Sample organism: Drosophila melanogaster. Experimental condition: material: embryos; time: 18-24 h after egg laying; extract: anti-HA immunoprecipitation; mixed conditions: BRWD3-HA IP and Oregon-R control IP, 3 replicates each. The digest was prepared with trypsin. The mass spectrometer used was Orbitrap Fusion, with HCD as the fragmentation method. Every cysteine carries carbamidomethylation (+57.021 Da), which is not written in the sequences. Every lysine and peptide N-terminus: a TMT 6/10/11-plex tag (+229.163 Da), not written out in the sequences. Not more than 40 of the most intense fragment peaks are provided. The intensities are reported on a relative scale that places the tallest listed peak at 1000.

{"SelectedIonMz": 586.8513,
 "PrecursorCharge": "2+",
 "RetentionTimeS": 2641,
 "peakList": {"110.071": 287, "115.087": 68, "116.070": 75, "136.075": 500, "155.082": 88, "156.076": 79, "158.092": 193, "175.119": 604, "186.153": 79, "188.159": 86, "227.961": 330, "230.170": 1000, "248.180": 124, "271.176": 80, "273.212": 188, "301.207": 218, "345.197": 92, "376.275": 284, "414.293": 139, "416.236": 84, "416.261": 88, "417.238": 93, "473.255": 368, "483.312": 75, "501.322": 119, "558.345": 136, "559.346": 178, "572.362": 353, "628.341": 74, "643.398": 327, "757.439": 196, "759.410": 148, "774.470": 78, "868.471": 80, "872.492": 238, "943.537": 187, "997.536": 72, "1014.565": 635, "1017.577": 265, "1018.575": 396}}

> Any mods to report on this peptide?
Nope.

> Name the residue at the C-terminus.
Arginine (R).

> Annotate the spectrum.
- tag ion, 230.170
- y1+, 175.119
- b4+, 572.362
- b5+, 643.398
- y8+, 872.492
- b1+, 301.207
- b6+, 757.439
- y1-NH3+, 158.092
- a1+, 273.212
- y7+, 759.410
- b2+, 414.293
- b3+, 501.322
- y3+, 416.261
- y2-NH3+, 271.176
- b7-NH3+, 868.471
- b3-H2O+, 483.312

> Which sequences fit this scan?
AISAANQIR
P(correct): 99%

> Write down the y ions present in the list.
y1, y3, y7 and y8.

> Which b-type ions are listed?
b1, b2, b3, b4, b5 and b6.